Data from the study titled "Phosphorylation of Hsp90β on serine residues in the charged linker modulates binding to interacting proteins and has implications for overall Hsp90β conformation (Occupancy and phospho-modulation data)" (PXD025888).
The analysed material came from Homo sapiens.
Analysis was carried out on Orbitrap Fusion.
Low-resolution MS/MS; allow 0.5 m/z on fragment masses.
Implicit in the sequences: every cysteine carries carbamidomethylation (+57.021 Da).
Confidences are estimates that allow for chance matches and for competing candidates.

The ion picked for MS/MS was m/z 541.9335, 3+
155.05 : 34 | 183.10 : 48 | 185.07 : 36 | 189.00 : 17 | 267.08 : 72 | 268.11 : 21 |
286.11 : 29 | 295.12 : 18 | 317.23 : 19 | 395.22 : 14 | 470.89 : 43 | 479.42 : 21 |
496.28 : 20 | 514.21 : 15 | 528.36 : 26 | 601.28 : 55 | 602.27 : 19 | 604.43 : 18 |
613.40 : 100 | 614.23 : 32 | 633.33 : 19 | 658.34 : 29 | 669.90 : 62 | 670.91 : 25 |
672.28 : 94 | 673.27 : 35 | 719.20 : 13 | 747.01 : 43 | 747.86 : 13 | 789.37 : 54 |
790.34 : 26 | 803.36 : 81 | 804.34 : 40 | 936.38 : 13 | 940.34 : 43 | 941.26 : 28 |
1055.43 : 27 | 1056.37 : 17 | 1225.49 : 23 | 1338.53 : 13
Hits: {"MGPLGLDHMASSIER[Label:13C(6)15N(4)]": "high"}
PTMs: a heavy SILAC label on R15; Theoretical neutral mass: 1622.7784 Da; Precursor error: +0.2 ppm; Matched intensity: 67%; Bonds covered: 11 of 14; From protein: Heterogeneous nuclear ribonucleoprotein M (HNRNPM, P52272); Taxon: Homo sapiens; Neutral mass: 1622.779 Da; Order taken from the database: G5-L6, S12-E14
Annotation:
185.07  y1
189.00  b2
286.11  b3
470.89  y8(2+)
479.42  y13(3+)
496.28  y4-H2O
514.21  y4
528.36  y9(2+)
601.28  y5
602.27  y5 M+1
604.43  y11-H2O(2+)
613.40  y11(2+)
669.90  y12(2+)
672.28  y6
673.27  y6 M+1
747.01  y14(2+)
803.36  y7
804.34  y7 M+1
940.34  y8
941.26  y8 M+1
1055.43  y9
1056.37  y9 M+1
1225.49  y11
1338.53  y12